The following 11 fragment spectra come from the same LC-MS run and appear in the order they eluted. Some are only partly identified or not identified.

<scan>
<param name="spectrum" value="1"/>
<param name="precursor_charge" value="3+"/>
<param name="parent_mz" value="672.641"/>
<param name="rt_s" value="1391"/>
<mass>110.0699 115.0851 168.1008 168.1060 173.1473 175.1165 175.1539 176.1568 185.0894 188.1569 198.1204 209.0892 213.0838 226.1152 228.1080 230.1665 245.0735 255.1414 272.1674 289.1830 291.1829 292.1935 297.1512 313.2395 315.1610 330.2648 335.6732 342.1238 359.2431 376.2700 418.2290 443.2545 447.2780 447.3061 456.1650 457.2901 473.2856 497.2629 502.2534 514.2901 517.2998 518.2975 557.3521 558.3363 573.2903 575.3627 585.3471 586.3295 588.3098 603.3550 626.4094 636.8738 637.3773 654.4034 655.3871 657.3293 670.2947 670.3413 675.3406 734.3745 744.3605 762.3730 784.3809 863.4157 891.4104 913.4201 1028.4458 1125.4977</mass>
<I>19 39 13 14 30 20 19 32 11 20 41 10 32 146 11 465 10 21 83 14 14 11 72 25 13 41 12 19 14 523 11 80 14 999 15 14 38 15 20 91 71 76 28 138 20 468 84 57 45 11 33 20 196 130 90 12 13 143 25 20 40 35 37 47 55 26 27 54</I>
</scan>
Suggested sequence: DK(+229.16)DSSEPDENPATEPR
Assignment confidence: 90%
Explained intensity: 24% | Bonds covered: 13 of 15 | Source protein: Hepatic and glial cell adhesion molecule (Hepacam, Q640R3) | Organism: Mus musculus | Order not fixed by the main ion series: D1-K2, T13-E14
Fragment annotation: {"175.1165": "y1", "230.1665": "intact tag", "255.1414": "y2-NH3", "272.1674": "y2", "335.6732": "y6(2+)", "473.2856": "b2", "502.2534": "y4", "573.2903": "y5", "588.3098": "b3", "657.3293": "b4-H2O", "670.3413": "y6", "675.3406": "b4", "734.3745": "a5", "744.3605": "b5-H2O", "762.3730": "b5", "784.3809": "y7", "863.4157": "a6", "891.4104": "b6", "913.4201": "y8", "1028.4458": "y9", "1125.4977": "y10"}

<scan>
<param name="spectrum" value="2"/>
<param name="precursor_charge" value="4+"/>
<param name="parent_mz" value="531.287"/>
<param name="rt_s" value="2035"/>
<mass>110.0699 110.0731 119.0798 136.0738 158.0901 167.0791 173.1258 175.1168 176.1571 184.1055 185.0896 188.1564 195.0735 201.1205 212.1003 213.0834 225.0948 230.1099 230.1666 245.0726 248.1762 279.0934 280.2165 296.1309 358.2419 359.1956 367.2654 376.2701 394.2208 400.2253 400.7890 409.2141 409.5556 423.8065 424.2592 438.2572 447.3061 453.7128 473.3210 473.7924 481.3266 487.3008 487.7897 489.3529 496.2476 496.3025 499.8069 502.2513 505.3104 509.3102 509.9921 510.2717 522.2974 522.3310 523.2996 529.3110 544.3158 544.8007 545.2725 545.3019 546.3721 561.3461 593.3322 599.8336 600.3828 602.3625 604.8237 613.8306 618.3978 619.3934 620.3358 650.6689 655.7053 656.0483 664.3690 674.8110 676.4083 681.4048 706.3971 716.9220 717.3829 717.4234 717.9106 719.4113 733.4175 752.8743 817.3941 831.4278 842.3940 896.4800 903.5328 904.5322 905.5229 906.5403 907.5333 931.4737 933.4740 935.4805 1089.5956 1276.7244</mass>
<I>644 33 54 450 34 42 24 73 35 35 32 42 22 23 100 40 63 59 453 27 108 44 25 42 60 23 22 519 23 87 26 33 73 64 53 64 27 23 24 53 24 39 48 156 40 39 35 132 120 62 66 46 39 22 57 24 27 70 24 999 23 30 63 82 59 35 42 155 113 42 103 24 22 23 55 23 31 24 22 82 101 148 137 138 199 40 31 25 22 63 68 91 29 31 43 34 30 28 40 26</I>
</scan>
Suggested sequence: (+229.16)-K(+229.16)QC(+57.02)VDHYN(+0.98)EIK(+229.16)
Assignment confidence: 99%
Explained intensity: 54% | Bonds covered: 9 of 10 | Source protein: NADH dehydrogenase [ubiquinone] 1 alpha subcomplex subunit 10, mitochondrial (Ndufa10, Q99LC3) | Organism: Mus musculus | Order not fixed by the main ion series: K1-Q2
Fragment annotation: {"110.0699": "H immonium", "136.0738": "Y immonium", "230.1666": "intact tag", "245.0726": "internal N(+0.98)E", "279.0934": "internal YN(+0.98)", "358.2419": "b2(2+)", "376.2701": "y1", "409.5556": "b6(3+)", "438.2572": "b3(2+)", "487.7897": "b4(2+)", "489.3529": "y2", "502.2513": "b8(3+)", "545.3019": "b5(2+)", "600.3828": "y3-H2O", "604.8237": "b6-H2O(2+)", "613.8306": "b6(2+)", "618.3978": "y3", "733.4175": "y4", "752.8743": "b8(2+)", "817.3941": "b9(2+)", "896.4800": "y5", "1089.5956": "b5"}

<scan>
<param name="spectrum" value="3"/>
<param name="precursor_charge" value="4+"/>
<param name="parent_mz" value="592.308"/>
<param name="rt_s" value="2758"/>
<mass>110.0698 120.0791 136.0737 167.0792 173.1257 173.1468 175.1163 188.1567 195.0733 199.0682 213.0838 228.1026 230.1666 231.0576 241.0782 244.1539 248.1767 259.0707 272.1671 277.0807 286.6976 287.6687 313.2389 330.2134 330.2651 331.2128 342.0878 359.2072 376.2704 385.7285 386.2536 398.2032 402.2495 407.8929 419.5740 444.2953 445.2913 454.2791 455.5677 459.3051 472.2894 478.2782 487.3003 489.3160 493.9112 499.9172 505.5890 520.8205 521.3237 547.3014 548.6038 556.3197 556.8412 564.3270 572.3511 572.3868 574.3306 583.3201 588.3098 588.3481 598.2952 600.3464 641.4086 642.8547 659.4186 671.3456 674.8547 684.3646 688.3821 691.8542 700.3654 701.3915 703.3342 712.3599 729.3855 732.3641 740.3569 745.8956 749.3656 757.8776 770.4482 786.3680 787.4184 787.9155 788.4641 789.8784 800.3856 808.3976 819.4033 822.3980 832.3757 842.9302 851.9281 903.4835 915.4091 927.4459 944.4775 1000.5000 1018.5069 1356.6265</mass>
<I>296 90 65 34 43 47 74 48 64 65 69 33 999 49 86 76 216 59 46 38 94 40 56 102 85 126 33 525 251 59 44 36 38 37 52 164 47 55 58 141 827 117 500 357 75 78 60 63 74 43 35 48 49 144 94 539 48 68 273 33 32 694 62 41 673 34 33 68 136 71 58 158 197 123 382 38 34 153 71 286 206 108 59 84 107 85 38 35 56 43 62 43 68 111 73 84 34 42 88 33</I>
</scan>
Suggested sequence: (+229.16)-ELQEM(+15.99)DK(+229.16)DDESLT(-18.01)K(+229.16)
Assignment confidence: 90%
Explained intensity: 61% | Bonds covered: 13 of 13 | Source protein: Rho GDP-dissociation inhibitor 2 (Arhgdib, Q61599) | Organism: Mus musculus | Order not fixed by the main ion series: none
Fragment annotation: {"230.1666": "intact tag", "231.0576": "internal DD", "259.0707": "internal EM(+15.99)-H2O", "277.0807": "internal EM(+15.99)", "286.6976": "y3(2+)", "330.2134": "y4(2+)", "331.2128": "a1", "359.2072": "b1", "376.2704": "y1", "385.7285": "y5-H2O(2+)", "444.2953": "a2", "454.2791": "b2-H2O", "459.3051": "y2", "472.2894": "b2", "572.3511": "a3", "572.3868": "y3", "583.3201": "b3-NH3", "588.3098": "internal DK(+229.16)D", "600.3464": "b3", "641.4086": "y4-H2O", "659.4186": "y4", "674.8547": "b7(2+)", "688.3821": "y8(2+)", "701.3915": "a4", "703.3342": "internal DK(+229.16)DD", "712.3599": "b4-NH3", "729.3855": "b4", "732.3641": "b8(2+)", "745.8956": "y9(2+)", "770.4482": "y5-H2O", "788.4641": "y5", "789.8784": "b9(2+)", "903.4835": "y6", "927.4459": "b6-CH4SO", "1000.5000": "y7-H2O", "1018.5069": "y7"}

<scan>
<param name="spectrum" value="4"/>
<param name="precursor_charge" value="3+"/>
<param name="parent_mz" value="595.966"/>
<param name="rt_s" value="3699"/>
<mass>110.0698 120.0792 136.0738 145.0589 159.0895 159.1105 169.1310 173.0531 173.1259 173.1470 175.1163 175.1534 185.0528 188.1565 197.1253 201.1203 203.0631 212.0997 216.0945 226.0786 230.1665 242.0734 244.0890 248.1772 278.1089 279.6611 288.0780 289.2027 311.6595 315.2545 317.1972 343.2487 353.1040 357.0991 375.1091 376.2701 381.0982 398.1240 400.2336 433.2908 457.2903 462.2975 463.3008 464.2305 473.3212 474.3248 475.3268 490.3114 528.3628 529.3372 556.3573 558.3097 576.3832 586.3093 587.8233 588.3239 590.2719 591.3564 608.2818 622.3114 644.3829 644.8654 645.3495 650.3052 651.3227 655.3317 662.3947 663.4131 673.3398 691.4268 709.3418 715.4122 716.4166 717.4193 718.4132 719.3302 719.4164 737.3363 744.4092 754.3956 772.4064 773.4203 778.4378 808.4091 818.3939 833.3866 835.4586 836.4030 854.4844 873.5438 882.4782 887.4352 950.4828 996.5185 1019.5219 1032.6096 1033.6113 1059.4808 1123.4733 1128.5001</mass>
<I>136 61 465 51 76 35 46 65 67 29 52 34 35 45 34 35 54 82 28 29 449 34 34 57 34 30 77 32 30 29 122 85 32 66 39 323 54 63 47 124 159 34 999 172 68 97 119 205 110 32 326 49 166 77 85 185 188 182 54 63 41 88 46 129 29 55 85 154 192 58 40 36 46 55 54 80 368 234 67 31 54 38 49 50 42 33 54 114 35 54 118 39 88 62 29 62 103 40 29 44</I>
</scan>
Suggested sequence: (+229.16)-SM(+15.99)WSVN(+0.98)GDSISK(+229.16)
Assignment confidence: 98%
Explained intensity: 42% | Bonds covered: 11 of 11 | Source protein: Synaptojanin-1 (Synj1, Q8CHC4) | Organism: Mus musculus | Order not fixed by the main ion series: none
Fragment annotation: {"159.0895": "W immonium", "230.1665": "intact tag", "288.0780": "internal N(+0.98)GD", "289.2027": "a1", "317.1972": "b1", "375.1091": "internal N(+0.98)GDS", "376.2701": "y1", "400.2336": "b2-CH4SO", "463.3008": "y2", "464.2305": "b2", "576.3832": "y3", "586.3093": "b3-CH4SO", "622.3114": "a3", "650.3052": "b3", "663.4131": "y4", "673.3398": "b4-CH4SO", "709.3418": "a4", "719.3302": "b4-H2O", "737.3363": "b4", "772.4064": "b5-CH4SO", "778.4378": "y5", "808.4091": "a5", "818.3939": "b5-H2O", "835.4586": "y6", "836.4030": "b5", "887.4352": "b6-CH4SO", "950.4828": "y7", "1059.4808": "b8-CH4SO", "1123.4733": "b8"}

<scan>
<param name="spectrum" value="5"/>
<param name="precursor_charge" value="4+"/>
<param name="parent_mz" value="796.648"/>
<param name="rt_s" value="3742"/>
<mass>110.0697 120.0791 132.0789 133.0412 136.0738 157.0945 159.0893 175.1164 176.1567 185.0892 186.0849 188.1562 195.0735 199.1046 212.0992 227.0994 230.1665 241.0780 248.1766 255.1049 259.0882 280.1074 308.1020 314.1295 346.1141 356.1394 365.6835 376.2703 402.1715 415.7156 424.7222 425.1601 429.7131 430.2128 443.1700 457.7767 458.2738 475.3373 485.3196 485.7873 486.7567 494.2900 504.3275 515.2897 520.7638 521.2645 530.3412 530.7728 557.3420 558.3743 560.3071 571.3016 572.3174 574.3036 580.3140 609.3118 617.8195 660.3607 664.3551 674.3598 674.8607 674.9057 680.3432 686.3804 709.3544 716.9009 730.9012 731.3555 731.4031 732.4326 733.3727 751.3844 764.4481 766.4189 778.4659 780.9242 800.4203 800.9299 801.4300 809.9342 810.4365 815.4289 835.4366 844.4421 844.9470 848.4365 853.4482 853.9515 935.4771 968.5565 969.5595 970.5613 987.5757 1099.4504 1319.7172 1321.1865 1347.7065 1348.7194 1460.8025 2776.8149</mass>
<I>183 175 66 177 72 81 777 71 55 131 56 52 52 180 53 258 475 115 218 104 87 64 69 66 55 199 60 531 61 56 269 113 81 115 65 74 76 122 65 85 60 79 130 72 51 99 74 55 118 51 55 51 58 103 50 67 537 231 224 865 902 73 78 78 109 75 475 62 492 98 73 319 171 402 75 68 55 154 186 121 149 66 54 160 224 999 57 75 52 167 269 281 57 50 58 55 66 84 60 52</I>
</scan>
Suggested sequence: (+229.16)-K(+229.16)SPSEC(+57.02)SLIASSPEESWPSC(+57.02)QK(+229.16) picked at isotope +2
Assignment confidence: 99%
Explained intensity: 70% | Bonds covered: 13 of 21 | Order not fixed by the main ion series: K1-E5, P13-W17
Fragment annotation: {"133.0412": "C(cam) immonium", "157.0945": "internal SP-CO", "159.0893": "W immonium", "185.0892": "internal SP", "199.1046": "internal PE-CO", "227.0994": "internal PE", "230.1665": "intact tag", "241.0780": "internal EE-H2O", "259.0882": "internal EE", "314.1295": "internal PSE", "356.1394": "internal PEE", "376.2703": "y1", "415.7156": "y5-H2O(2+)", "424.7222": "y5(2+)", "443.1700": "internal SPEE", "494.2900": "b5(2+)", "504.3275": "y2", "574.3036": "b6(2+)", "609.3118": "b7-NH3(2+)", "617.8195": "b7(2+)", "664.3551": "y3", "674.3598": "b8(2+)", "674.8607": "b8(2+) iso1", "730.9012": "b9(2+)", "731.4031": "b9(2+) iso1", "733.3727": "y4-H2O", "751.3844": "y4", "766.4189": "b10(2+)", "800.9299": "b11-H2O(2+)", "801.4300": "b11-H2O(2+) iso1", "809.9342": "b11(2+)", "810.4365": "b11(2+) iso1", "844.4421": "b12-H2O(2+)", "844.9470": "b12-H2O(2+) iso1", "848.4365": "y5", "853.4482": "b12(2+)", "853.9515": "b12(2+) iso1", "969.5595": "b5-H2O", "970.5613": "b5-H2O iso1", "987.5757": "b5", "1319.7172": "a8", "1347.7065": "b8", "1348.7194": "b8 iso1", "1460.8025": "b9"}

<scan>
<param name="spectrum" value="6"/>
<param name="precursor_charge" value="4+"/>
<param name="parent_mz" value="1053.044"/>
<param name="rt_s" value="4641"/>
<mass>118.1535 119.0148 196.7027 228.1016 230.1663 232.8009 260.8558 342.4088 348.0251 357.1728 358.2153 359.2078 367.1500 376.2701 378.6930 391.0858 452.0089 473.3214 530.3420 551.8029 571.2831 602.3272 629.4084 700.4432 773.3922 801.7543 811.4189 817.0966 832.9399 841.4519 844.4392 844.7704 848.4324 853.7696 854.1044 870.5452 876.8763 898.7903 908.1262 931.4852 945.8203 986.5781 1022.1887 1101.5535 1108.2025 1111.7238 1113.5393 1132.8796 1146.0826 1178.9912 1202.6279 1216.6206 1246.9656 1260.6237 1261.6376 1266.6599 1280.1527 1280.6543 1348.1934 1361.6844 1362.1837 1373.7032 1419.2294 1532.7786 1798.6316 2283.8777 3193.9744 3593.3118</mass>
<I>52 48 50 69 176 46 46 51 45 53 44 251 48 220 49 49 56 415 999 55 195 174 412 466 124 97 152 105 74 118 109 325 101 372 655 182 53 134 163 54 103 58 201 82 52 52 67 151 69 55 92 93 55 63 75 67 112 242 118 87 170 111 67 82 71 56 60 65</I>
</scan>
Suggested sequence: (+229.16)-EPDSSK(+229.16)TPPQRPPPQ(+0.98)GC(+57.02)LQYILDC(+57.02)N(+0.98)GIAVGPK(+229.16)
Assignment confidence: 45%
Could also be: (+229.16)-EPDSSK(+229.16)TPPQRPPPQGC(+57.02)LQYILDC(+57.02)N(+0.98)GIAVGPK(+229.16) picked at isotope +1 (40%)
The extra dalton could be deamidation or an isotope peak.
Source protein: Isoform IIb of Synapsin-2 (Syn2, Q64332-2) | Organism: Mus musculus
Fragment annotation, assuming the first: {"230.1663": "intact tag", "357.1728": "internal N(+0.98)GIA", "359.2078": "b1", "376.2701": "y1", "391.0858": "internal DC(+57.02)N(+0.98)", "473.3214": "y2", "530.3420": "y3", "551.8029": "b6(2+)", "571.2831": "b3", "602.3272": "b7(2+)", "629.4084": "y4", "700.4432": "y5", "811.4189": "b18(3+)", "832.9399": "b11-NH3(2+)", "841.4519": "b11(2+)", "854.1044": "b19(3+)", "870.5452": "y7", "1022.1887": "b23(3+)", "1132.8796": "b26(3+)", "1216.6206": "b18(2+)", "1260.6237": "y10", "1261.6376": "y10 iso1", "1280.6543": "b19(2+)", "1362.1837": "b20(2+)", "1373.7032": "y11", "1532.7786": "b23(2+)"}

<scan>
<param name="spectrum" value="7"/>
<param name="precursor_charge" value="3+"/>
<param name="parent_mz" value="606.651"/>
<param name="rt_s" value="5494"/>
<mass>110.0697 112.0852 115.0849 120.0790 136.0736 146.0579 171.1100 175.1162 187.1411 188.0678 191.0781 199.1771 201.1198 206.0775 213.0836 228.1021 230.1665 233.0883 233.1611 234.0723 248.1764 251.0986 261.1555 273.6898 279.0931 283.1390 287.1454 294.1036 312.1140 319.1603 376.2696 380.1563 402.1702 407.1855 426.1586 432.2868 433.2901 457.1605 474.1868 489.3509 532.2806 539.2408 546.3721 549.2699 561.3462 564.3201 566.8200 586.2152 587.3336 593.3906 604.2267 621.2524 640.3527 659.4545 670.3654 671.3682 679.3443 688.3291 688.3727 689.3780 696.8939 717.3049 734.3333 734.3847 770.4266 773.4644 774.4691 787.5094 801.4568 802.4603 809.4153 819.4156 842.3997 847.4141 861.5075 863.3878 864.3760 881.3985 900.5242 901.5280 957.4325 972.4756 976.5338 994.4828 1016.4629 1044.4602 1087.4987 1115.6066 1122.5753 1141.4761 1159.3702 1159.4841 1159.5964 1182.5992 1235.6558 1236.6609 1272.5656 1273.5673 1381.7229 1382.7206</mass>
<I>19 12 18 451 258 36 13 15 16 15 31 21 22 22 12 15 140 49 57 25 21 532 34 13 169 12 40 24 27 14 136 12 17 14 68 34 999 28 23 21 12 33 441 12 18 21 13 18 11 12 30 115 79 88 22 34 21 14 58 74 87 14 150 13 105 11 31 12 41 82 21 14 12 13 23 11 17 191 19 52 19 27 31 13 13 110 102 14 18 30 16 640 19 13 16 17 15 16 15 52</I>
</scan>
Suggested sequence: DYFLFRDSDILGK(+229.16)
Assignment confidence: 99%
Explained intensity: 70% | Bonds covered: 11 of 12 | Order not fixed by the main ion series: D1-Y2
Fragment annotation: {"112.0852": "R-NH3 immonium", "120.0790": "F immonium", "136.0736": "Y immonium", "171.1100": "internal LG", "230.1665": "intact tag", "233.1611": "internal FL-CO", "251.0986": "a2", "261.1555": "internal FL", "273.6898": "y3(2+)", "279.0931": "b2", "376.2696": "y1", "426.1586": "b3", "433.2901": "y2", "474.1868": "internal RDSD", "532.2806": "internal LFRD", "539.2408": "b4", "546.3721": "y3", "564.3201": "internal FLFR", "566.8200": "y8(2+)", "640.3527": "y9(2+)", "659.4545": "y4", "696.8939": "y10(2+)", "770.4266": "y11(2+)", "842.3997": "b6", "861.5075": "y6", "957.4325": "b7", "976.5338": "y7", "1016.4629": "a8", "1044.4602": "b8", "1115.6066": "y8-NH3", "1141.4761": "b9-H2O", "1159.4841": "b9", "1272.5656": "b10", "1273.5673": "b10 iso1"}

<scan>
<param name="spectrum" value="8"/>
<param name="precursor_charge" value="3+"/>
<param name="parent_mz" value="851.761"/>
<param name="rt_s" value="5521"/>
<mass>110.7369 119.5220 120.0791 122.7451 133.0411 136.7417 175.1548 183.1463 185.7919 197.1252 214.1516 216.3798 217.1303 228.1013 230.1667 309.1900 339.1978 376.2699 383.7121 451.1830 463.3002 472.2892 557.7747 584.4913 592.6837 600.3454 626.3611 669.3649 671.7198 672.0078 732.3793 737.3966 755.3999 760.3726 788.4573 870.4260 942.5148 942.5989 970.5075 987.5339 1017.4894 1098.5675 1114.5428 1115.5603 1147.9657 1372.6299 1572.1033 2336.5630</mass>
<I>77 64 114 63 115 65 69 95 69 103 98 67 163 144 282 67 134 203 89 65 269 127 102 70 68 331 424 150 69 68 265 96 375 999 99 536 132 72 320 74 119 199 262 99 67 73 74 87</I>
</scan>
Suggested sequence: (+229.16)-LEQC(+57.02)PLQLNNPFN(+0.98)EYSK(+229.16)
Assignment confidence: 99%
Explained intensity: 70% | Bonds covered: 12 of 16 | Source protein: Target of rapamycin complex 2 subunit MAPKAP1 (Mapkap1, Q8BKH7) | Organism: Mus musculus | Order not fixed by the main ion series: L1-E2, P5-L6, L8-N10
Fragment annotation: {"120.0791": "F immonium", "133.0411": "C(cam) immonium", "230.1667": "intact tag", "339.1978": "internal PLQ", "376.2699": "y1", "463.3002": "y2", "472.2892": "b2", "557.7747": "y7(2+)", "600.3454": "b3", "626.3611": "y3", "732.3793": "a4", "737.3966": "y4-H2O", "755.3999": "y4", "760.3726": "b4", "870.4260": "y5", "942.5148": "a6", "970.5075": "b6", "1017.4894": "y6", "1098.5675": "b7", "1114.5428": "y7"}

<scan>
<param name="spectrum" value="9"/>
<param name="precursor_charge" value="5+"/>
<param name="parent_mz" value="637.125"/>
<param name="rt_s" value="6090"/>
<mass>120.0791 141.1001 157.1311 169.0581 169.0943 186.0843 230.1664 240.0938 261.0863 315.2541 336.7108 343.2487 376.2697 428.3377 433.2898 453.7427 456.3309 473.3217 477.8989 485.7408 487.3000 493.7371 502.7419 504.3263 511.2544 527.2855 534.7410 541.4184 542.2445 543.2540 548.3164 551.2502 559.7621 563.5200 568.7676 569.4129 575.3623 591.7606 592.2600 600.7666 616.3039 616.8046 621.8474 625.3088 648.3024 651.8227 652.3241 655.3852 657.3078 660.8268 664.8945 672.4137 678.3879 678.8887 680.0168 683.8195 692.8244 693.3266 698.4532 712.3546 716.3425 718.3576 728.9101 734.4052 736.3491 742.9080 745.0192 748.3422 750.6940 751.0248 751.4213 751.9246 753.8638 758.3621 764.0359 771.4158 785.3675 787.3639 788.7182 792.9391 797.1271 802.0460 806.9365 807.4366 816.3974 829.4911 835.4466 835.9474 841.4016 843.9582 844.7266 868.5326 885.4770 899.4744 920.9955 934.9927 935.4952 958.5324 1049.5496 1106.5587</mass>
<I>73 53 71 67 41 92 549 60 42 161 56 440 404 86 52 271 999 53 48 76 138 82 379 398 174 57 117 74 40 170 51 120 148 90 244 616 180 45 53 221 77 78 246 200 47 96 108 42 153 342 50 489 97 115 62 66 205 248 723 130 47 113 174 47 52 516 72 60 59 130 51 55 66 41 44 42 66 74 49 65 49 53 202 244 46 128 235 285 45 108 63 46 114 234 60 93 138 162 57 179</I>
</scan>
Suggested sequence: none found

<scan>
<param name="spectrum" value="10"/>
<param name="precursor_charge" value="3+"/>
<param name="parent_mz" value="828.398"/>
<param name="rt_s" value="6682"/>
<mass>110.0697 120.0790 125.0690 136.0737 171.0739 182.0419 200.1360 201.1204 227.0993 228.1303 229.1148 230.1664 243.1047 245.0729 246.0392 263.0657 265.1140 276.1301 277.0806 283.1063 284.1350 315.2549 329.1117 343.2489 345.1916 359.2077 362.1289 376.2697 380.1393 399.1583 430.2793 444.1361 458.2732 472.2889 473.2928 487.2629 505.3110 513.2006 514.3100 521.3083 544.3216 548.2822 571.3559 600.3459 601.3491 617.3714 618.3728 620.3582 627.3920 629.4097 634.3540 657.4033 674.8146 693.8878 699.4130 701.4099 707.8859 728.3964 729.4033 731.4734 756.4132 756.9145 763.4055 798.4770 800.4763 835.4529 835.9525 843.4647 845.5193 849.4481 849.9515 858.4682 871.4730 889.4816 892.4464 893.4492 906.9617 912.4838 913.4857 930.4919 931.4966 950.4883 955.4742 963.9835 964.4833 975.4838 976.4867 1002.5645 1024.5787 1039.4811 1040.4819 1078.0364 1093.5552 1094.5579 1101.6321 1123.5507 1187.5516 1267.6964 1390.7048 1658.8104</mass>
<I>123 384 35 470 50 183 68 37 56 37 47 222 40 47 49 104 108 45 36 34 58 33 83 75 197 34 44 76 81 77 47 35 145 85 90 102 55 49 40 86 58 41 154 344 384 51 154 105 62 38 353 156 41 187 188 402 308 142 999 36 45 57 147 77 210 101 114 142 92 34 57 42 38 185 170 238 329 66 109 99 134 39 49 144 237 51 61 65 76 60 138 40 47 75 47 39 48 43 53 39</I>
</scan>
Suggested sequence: (+229.16)-DLLQVSRPEFPWDNIDM(+15.99)Y
Assignment confidence: 99%
Explained intensity: 36% | Bonds covered: 14 of 17 | Source protein: Proenkephalin-A (Penk, P22005) | Organism: Mus musculus | Order not fixed by the main ion series: S6-R7, P8-E9, M17-Y18
Fragment annotation: {"120.0790": "F immonium", "136.0737": "Y immonium", "230.1664": "intact tag", "265.1140": "y2-CH4SO", "329.1117": "y2", "345.1916": "b1", "380.1393": "y3-CH4SO", "399.1583": "internal PWD", "430.2793": "a2", "444.1361": "y3", "458.2732": "b2", "513.2006": "internal PWDN", "521.3083": "b7(2+)", "571.3559": "b3", "634.3540": "b9(2+)", "699.4130": "b4", "707.8859": "b10(2+)", "756.4132": "b11(2+)", "756.9145": "b11(2+) iso1", "798.4770": "b5", "849.4481": "b12(2+)", "849.9515": "b12(2+) iso1", "906.9617": "b13(2+)", "955.4742": "b14-NH3(2+)", "963.9835": "b14(2+)", "964.4833": "b14(2+) iso1", "1024.5787": "b7-NH3", "1078.0364": "b16(2+)", "1267.6964": "b9"}

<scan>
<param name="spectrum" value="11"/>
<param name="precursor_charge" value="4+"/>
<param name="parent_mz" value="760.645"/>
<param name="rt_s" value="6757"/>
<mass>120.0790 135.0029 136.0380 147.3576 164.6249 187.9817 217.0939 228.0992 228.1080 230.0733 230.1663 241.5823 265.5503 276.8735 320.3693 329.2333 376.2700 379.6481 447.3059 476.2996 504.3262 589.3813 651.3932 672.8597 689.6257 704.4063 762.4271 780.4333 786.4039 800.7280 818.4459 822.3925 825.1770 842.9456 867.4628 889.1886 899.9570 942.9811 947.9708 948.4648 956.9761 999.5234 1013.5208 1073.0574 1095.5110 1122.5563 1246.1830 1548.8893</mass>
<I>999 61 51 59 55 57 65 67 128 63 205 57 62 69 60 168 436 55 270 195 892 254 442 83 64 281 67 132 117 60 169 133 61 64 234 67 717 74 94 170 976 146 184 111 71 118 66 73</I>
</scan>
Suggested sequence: (+229.16)-VFLN(+0.98)NLC(+57.02)PRPEIDNIFSEFGAK(+229.16)
Assignment confidence: 95%
Explained intensity: 77% | Bonds covered: 15 of 21 | Source protein: 1-phosphatidylinositol 4,5-bisphosphate phosphodiesterase beta-1 (Plcb1, Q9Z1B3) | Organism: Mus musculus | Order not fixed by the main ion series: L6-R9, P10-D13
Fragment annotation: {"120.0790": "F immonium", "230.0733": "internal N(+0.98)N", "230.1663": "intact tag", "329.2333": "b1", "376.2700": "y1", "447.3059": "y2", "476.2996": "b2", "504.3262": "y3", "589.3813": "b3", "651.3932": "y4", "672.8597": "b9(2+)", "704.4063": "b4", "762.4271": "y5-H2O", "780.4333": "y5", "818.4459": "b5", "867.4628": "y6", "899.9570": "b13(2+)", "947.9708": "b14-H2O(2+)", "948.4648": "b14-NH3(2+)", "956.9761": "b14(2+)", "1013.5208": "b15(2+)"}

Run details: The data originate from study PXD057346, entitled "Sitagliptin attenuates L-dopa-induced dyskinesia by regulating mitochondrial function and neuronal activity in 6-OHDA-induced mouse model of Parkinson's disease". Sampled organism(s): Mus musculus. Experimental condition: run type: fraction series; material: striatum; mixed conditions: vehicle + L-dopa and sitagliptin + L-dopa; fraction: fraction 01. Enzymatic digestion was performed using trypsin. Acquired on Orbitrap Exploris 240 with HCD.